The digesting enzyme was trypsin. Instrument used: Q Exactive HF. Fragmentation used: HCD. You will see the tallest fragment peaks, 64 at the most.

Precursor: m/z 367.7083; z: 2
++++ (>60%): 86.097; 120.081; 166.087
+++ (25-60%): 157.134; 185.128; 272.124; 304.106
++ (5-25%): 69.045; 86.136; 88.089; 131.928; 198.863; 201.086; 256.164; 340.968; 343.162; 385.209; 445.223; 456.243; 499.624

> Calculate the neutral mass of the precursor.
From (m/z − 1.00728) × 2 we get 733.402 Da.

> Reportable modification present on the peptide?
The answer is no.

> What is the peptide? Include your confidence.
AIAEALF
Match probability: 0.98

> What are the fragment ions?
86.097 [imm L/I] | 120.081 [imm F] | 157.134 [a2] | 166.087 [y1] | 185.128 [b2] | 201.086 [int. AE] | 256.164 [b3] | 272.124 [int. AEA] | 385.209 [b4] | 456.243 [b5]

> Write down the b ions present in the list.
b2, b3, b4 and b5.

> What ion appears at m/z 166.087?
Peak at m/z 166.087, assigned y1: the last residue (F), charge 1+.

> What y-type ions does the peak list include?
y1.

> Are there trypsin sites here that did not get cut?
The peptide contains none.